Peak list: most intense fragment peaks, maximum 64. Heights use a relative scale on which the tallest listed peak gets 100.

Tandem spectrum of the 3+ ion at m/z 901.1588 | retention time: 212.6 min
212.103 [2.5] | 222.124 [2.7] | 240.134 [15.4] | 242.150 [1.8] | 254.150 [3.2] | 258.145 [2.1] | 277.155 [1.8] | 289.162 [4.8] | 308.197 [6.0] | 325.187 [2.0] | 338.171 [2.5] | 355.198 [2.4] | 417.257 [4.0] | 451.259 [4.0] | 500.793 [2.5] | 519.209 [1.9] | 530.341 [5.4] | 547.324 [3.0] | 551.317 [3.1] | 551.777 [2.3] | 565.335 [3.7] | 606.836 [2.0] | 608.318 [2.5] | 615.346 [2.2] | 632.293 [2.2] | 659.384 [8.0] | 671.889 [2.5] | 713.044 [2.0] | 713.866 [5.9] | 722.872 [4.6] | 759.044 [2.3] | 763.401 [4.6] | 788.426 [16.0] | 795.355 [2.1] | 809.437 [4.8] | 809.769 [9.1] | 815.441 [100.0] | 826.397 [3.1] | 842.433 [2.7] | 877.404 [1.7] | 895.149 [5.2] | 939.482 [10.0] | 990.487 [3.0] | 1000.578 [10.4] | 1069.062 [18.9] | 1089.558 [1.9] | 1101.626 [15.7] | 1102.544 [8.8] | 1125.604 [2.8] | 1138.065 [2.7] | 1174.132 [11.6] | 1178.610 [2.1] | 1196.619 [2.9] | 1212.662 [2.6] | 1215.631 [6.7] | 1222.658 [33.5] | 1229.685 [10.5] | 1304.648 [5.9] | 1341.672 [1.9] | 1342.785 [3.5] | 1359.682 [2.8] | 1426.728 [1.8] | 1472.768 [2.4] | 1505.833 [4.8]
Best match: EKPPLPEEYIYLQTVLEELKNR - 90%
Elemental formula: C124H197N29O38
Precursor mass error: +6.3 ppm
Backbone bonds with an ion: 15 of 21
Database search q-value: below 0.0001
Protein match: Protein transport protein Sec31A (Sec31, A0A0B4LEZ1)
Ions assigned:
b2-18 240.134
int(LQ) 242.150
b2 258.145
int(YI) 277.155
y2 289.162
int(PPL) 308.197
b3-17 338.171
b3 355.198
y3 417.257
y7^2 451.259
y8^2 500.793
int(PEEY) 519.209
y4 530.341
b5-18 547.324
y9^2 551.317
b5 565.335
y10-17^2 606.836
y10^2 615.346
int(PEEYI) 632.293
y5 659.384
y11^2 671.889
y6 788.426
int(PEEYIY) 795.355
y20^3 815.441
b14-18^2 842.433
precursor-18^3 895.149
y8 1000.578
y17^2 1069.062
y9 1101.626
y18^2 1125.604
y19^2 1174.132
b10-18 1178.610
b10 1196.619
y10-17 1212.662
y20^2 1222.658
y10 1229.685
b11-18 1341.672
b11 1359.682
b12 1472.768
y12 1505.833

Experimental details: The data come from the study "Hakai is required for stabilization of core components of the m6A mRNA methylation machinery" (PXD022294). The analysed material came from Drosophila melanogaster. Conditions of this sample: strain: S2R+; material: cells; genotype: control knockdown (lacZ dsRNA). The proteins underwent trypsin digestion. Fragmentation by HCD; spectra measured on Q Exactive Plus.